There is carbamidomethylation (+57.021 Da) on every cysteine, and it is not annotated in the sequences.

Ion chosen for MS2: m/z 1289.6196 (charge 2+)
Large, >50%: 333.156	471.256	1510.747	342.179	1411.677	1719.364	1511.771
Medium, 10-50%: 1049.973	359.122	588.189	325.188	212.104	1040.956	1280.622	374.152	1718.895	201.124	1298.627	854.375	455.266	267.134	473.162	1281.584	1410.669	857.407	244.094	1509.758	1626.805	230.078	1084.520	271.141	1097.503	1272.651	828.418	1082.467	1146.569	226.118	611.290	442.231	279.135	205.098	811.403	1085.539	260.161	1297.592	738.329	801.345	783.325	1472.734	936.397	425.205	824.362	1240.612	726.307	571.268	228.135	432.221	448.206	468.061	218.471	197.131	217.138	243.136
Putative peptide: [+43.0058]-VQALEEANNDLENKIQDWYDK
P(correct): 35%
Alternative assignments: nothing close
Observed mass: 2577.225 Da
Peaks accounted for: b2 = 271.141, b3 = 342.179, y3 = 425.205, b4 = 455.266, y4 = 611.290, y5 = 726.307, y6 = 854.375, precursor-H2O(2+) = 1280.622

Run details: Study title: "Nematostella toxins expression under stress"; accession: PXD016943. organism=Nematostella vectensis. The sample: material: whole polyps (3 females pooled); strain: North Carolina population; treatment: control (20 °C, normal conditions). Enzyme used for proteolysis: trypsin. The fragmentation method was HCD, and the measurements were made on Q Exactive.